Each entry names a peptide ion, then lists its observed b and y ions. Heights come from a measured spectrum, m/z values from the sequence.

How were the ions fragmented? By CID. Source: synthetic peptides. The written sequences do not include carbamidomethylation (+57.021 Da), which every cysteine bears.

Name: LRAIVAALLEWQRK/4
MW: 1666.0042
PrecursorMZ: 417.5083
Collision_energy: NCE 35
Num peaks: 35
147.11 2 y1
171.12 1 b3²⁺
206.46 1 y4³⁺
216.14 1 y3²⁺
227.66 3 b4²⁺
249.47 2 y5³⁺
270.19 3 b2
277.19 18 b5²⁺
287.16 2 y6³⁺
303.21 1 y2
309.18 2 y4²⁺
312.71 17 b6²⁺
324.86 7 y7³⁺
341.23 4 b3
348.23 25 b7²⁺
348.54 25 y8³⁺
372.22 49 y9³⁺
405.24 32 y10³⁺
430.24 31 y6²⁺
431.27 3 y3
442.93 1 y11³⁺
454.31 33 b4
461.32 2 b9²⁺
466.61 1 y12³⁺
486.78 45 y7²⁺
507.64 3 b13³⁺
518.65 3 y13³⁺
522.30 54 y8²⁺
553.38 23 b5
557.82 100 y9²⁺
607.36 22 y10²⁺
617.35 1 y4
624.42 7 b6
695.46 3 b7
808.54 1 b8

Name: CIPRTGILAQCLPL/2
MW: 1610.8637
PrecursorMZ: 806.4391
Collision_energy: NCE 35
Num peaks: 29
229.15 18 y2
274.12 4 b2
342.24 14 y3
371.17 2 b3
399.72 1 b7²⁺
456.26 3 b8²⁺
502.27 10 y4
527.28 11 b4
555.81 6 b10²⁺
621.36 4 y11²⁺
628.32 14 b5
630.33 25 y5
635.82 41 b11²⁺
669.88 100 y12²⁺
701.37 17 y6
726.42 11 y13²⁺
740.89 18 b13²⁺
798.43 100 b7
814.45 3 y7
911.51 16 b8
927.53 4 y8
982.55 19 b9
984.55 23 y9
1085.60 5 y10
1110.61 17 b10
1241.70 3 y11
1270.64 6 b11
1338.76 9 y12
1383.72 30 b12

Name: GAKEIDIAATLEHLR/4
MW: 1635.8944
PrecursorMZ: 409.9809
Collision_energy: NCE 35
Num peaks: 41
129.07 4 b2
129.08 4 b3²⁺
175.12 2 y1
185.44 3 y4³⁺
193.61 1 b4²⁺
213.13 1 y3²⁺
223.13 1 y5³⁺
250.15 1 b5²⁺
257.16 1 b3
280.50 2 y7³⁺
288.20 1 y2
304.18 10 y8³⁺
307.66 15 b6²⁺
334.20 4 y5²⁺
341.87 25 y9³⁺
364.20 20 b7²⁺
380.21 5 y10³⁺
384.72 15 y6²⁺
386.20 10 b4
399.72 17 b8²⁺
420.24 67 y7²⁺
425.26 2 y3
435.24 2 b9²⁺
455.76 100 y8²⁺
485.76 2 b10²⁺
488.27 1 b14³⁺
499.29 4 b5
503.62 18 y13³⁺
512.30 25 y9²⁺
527.30 1 y14³⁺
542.31 1 b11²⁺
554.30 2 y4
569.81 5 y10²⁺
614.31 29 b6
626.36 1 y11²⁺
667.39 2 y5
675.36 1 b13²⁺
727.40 8 b7
768.44 1 y6
798.44 1 b8
839.47 1 y7

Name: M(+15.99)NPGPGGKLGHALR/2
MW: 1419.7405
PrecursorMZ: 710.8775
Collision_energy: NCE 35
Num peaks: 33
262.09 2 b2
288.20 1 y2
359.14 3 b3
359.24 3 y3
378.18 1 b8²⁺
416.16 2 b4
426.26 1 y8²⁺
463.23 1 b10²⁺
496.30 3 y4
503.30 6 y10²⁺
513.21 1 b5
531.81 3 y11²⁺
553.32 10 y5
567.28 1 b12²⁺
570.23 1 b6
580.34 100 y12²⁺
623.82 2 b13²⁺
627.26 1 b7
637.36 9 y13²⁺
666.40 8 y6
755.35 1 b8
794.50 1 y7
851.52 3 y8
868.43 2 b9
908.54 1 y9
925.46 1 b10
1005.60 11 y10
1062.51 5 b11
1062.62 5 y11
1133.55 1 b12
1159.67 12 y12
1246.64 2 b13
1273.71 1 y13

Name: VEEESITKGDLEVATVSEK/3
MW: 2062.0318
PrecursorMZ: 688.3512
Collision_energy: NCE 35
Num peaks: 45
229.12 20 b2
276.16 9 y2
282.16 3 y5²⁺
317.67 2 y6²⁺
358.16 12 b3
363.19 17 y3
367.21 2 y7²⁺
462.26 25 y4
487.20 19 b4
487.25 19 b9²⁺
488.27 10 y9²⁺
544.76 16 b10²⁺
563.30 52 y5
574.24 18 b5
574.30 18 y11²⁺
601.30 27 b11²⁺
634.34 100 y6
638.34 22 y12²⁺
665.82 85 b12²⁺
688.87 2 y13²⁺
715.36 42 b13²⁺
733.41 55 y7
745.41 18 y14²⁺
750.88 26 b14²⁺
788.37 9 b7
788.93 43 y15²⁺
801.40 15 b15²⁺
850.93 11 b16²⁺
853.45 36 y16²⁺
862.45 40 y8
894.45 53 b17²⁺
916.46 8 b8
917.97 77 y17²⁺
958.97 8 b18²⁺
973.48 4 b9
975.54 9 y9
982.49 10 y18²⁺
1088.51 11 b10
1090.56 5 y10
1147.58 14 y11
1201.59 8 b11
1330.64 5 b12
1376.73 1 y13
1429.71 1 b13
1489.81 1 y14

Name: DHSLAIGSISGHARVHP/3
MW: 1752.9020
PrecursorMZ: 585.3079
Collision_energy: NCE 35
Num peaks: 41
170.57 1 b3²⁺
227.11 1 b4²⁺
253.09 24 b2
253.13 24 y2
290.17 1 y5²⁺
319.17 1 b6²⁺
340.13 6 b3
352.20 1 y3
358.70 2 y6²⁺
387.21 1 y7²⁺
391.20 1 b8²⁺
430.73 3 y8²⁺
453.21 3 b4
491.25 1 b10²⁺
508.30 5 y4
519.76 4 b11²⁺
524.25 6 b5
530.79 8 y10²⁺
559.30 20 y11²⁺
579.34 22 y5
588.29 1 b12²⁺
615.84 14 y12²⁺
637.33 6 b6
694.35 22 b7
701.86 3 b14²⁺
707.90 45 y14²⁺
716.40 3 y6
751.40 100 b15²⁺
751.42 100 y15²⁺
773.42 3 y7
781.38 2 b8
819.93 55 b16²⁺
819.94 55 y16²⁺
860.45 4 y8
894.47 1 b9
973.53 1 y9
981.50 1 b10
1038.52 1 b11
1060.56 1 y10
1117.59 1 y11
1175.58 1 b12

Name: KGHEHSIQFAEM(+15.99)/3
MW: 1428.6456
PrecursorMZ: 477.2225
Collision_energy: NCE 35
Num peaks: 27
166.05 14 y1
186.12 1 b2
295.10 7 y2
295.15 7 b5²⁺
323.18 1 b3
338.66 1 b6²⁺
366.13 2 y3
395.20 3 b7²⁺
452.23 1 b4
459.23 12 b8²⁺
489.72 1 y8²⁺
513.20 3 y4
532.77 14 b9²⁺
554.24 4 y9²⁺
568.29 56 b10²⁺
589.28 1 b5
622.77 2 y10²⁺
632.81 100 b11²⁺
641.26 1 y5
651.28 2 y11²⁺
676.32 1 b6
754.34 1 y6
789.40 1 b7
841.38 1 y7
917.46 1 b8
1064.53 1 b9
1135.56 1 b10

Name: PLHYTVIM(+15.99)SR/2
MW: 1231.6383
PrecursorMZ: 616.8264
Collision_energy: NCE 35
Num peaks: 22
175.12 1 y1
211.14 1 b2
262.15 1 y2
348.20 12 b3
356.19 1 b6²⁺
409.19 4 y3
443.23 4 y7²⁺
486.25 1 b8²⁺
511.27 8 b4
511.76 100 y8²⁺
522.27 12 y4
568.30 6 y9²⁺
612.31 1 b5
621.34 1 y5
711.38 7 b6
722.39 29 y6
824.47 4 b7
885.45 42 y7
971.50 2 b8
1022.51 8 y8
1058.53 2 b9
1135.59 1 y9

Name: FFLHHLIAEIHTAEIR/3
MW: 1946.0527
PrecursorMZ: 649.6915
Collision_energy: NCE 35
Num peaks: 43
209.13 1 y3²⁺
273.15 1 b4²⁺
288.20 62 y2
295.14 14 b2
295.17 14 y5²⁺
363.70 21 y6²⁺
398.22 6 b6²⁺
408.23 4 b3
417.25 10 y3
420.24 15 y7²⁺
454.76 5 b7²⁺
484.76 8 y8²⁺
488.28 24 y4
490.28 12 b8²⁺
520.28 16 y9²⁺
545.29 22 b4
554.80 27 b9²⁺
576.82 17 y10²⁺
589.33 66 y5
611.34 22 b10²⁺
633.36 42 y11²⁺
679.87 26 b11²⁺
682.35 12 b5
701.89 67 y12²⁺
726.39 44 y6
730.40 18 b12²⁺
770.42 42 y13²⁺
795.43 14 b6
826.97 28 y14²⁺
830.44 100 b14²⁺
839.47 15 y7
886.98 8 b15²⁺
900.50 4 y15²⁺
908.51 16 b7
968.52 7 y8
979.55 6 b8
1039.55 10 y9
1108.59 28 b9
1152.64 9 y10
1221.68 19 b10
1265.72 3 y11
1402.78 1 y12
1459.78 1 b12

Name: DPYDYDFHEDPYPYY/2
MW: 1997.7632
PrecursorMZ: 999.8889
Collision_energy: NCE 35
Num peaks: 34
345.14 3 y2
376.15 5 b3
442.20 52 y3
491.18 6 b4
542.22 1 y8²⁺
605.26 3 y4
649.24 1 b10²⁺
654.24 7 b5
673.27 1 y10²⁺
697.76 1 b11²⁺
702.31 18 y5
769.27 6 b6
779.29 9 b12²⁺
812.32 1 y12²⁺
817.34 3 y6
827.82 19 b13²⁺
893.85 5 y13²⁺
909.35 52 b14²⁺
916.34 5 b7
942.38 4 y14²⁺
946.38 1 y7
1053.39 3 b8
1083.44 7 y8
1182.44 10 b9
1230.51 7 y9
1297.46 34 b10
1345.54 15 y10
1394.52 3 b11
1508.60 8 y11
1557.58 100 b12
1623.63 6 y12
1654.63 1 b13
1786.69 1 y13
1817.70 1 b14

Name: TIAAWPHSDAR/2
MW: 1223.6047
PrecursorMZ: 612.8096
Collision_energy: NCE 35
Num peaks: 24
175.12 2 y1
215.14 5 b2
246.16 22 y2
286.18 8 b3
293.14 2 y5²⁺
357.21 9 b4
361.18 1 y3
434.71 4 y7²⁺
448.22 3 y4
470.23 6 y8²⁺
490.24 1 b9²⁺
505.74 37 y9²⁺
543.29 9 b5
562.29 2 y10²⁺
585.27 4 y5
640.35 2 b6
682.33 100 y6
777.40 2 b7
864.44 1 b8
868.41 24 y7
939.44 7 y8
979.46 36 b9
1010.48 15 y9
1050.50 8 b10

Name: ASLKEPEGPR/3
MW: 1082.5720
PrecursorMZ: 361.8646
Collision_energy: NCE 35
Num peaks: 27
136.59 1 y2²⁺
159.08 15 b2
165.10 1 y3²⁺
175.12 1 y1
229.62 1 y4²⁺
265.15 1 b5²⁺
272.16 2 b3
272.17 2 y2
278.15 7 y5²⁺
313.68 1 b6²⁺
329.19 15 y3
342.67 1 y6²⁺
378.20 6 b7²⁺
400.26 1 b4
406.71 26 b8²⁺
406.72 26 y7²⁺
455.24 5 b9²⁺
458.24 2 y4
463.26 100 y8²⁺
506.77 24 y9²⁺
529.30 3 b5
555.29 2 y5
626.35 1 b6
684.33 3 y6
755.39 1 b7
812.41 1 b8
812.43 1 y7